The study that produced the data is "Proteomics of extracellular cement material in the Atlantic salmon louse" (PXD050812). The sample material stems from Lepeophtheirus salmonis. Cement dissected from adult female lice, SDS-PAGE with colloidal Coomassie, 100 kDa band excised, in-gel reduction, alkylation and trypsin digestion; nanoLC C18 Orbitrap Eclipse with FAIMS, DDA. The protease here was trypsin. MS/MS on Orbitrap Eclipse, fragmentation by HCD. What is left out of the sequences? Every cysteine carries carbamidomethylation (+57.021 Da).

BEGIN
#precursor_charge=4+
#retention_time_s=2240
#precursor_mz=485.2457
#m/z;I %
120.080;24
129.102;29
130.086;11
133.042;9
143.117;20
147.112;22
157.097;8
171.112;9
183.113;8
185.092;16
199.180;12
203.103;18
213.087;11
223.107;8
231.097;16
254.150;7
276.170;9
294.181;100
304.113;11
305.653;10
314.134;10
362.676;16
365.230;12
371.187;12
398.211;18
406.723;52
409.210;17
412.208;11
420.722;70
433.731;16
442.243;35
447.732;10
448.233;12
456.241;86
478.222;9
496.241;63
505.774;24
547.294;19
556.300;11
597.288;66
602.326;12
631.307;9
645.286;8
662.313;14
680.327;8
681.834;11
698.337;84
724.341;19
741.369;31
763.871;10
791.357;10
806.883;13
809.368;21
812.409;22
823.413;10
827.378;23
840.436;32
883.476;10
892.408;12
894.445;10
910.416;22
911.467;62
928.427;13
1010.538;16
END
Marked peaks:
* 294.181 = y2
* 456.241 = b8(2+)
* 698.337 = y6
* 420.722 = b7(2+)
* 597.288 = y5
* 496.241 = y4
* 911.467 = b8
* 840.436 = b7
* 741.369 = b6
* 129.102 = y1-H2O
* 120.080 = immonium F
* 505.774 = b9(2+)
* 827.378 = y7
* 147.112 = y1
* 910.416 = y8-H2O
* 809.368 = y7-H2O
* 143.117 = int VA-CO
* 547.294 = b10-H2O(2+)
* 724.341 = b6-NH3
* 203.103 = int TT
* 409.210 = y3
* 1010.538 = b9
* 362.676 = b6-NH3(2+)
* 231.097 = int TE
* 185.092 = int TT-H2O
* 928.427 = y8
* 371.187 = b6(2+)
* 365.230 = b3
* 412.208 = b7-NH3(2+)
* 556.300 = b10(2+)
* 130.086 = y1-NH3
* 304.113 = int TSD
* 213.087 = int TE-H2O
* 305.653 = b5-NH3(2+)
* 894.445 = b8-NH3
* 447.732 = b8-NH3(2+)
* 823.413 = b7-NH3
* 883.476 = a8
* 276.170 = y2-H2O
* 171.112 = int VA
* 680.327 = y6-H2O
Putative peptide: KVHFDNVAVTETTSDFK (confidence 99%)
Mods: none
Chemical formula: C86H132N22O29
Error: +0.3 ppm
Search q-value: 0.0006
Protein match: Staphylococcal nuclease domain-containing protein 1 (A0A0K2U0R1)
Protein's organism: Lepeophtheirus salmonis
Precursor neutral mass: 1936.954 Da
Order not fixed by the main ion series: K1-H3, F4-N6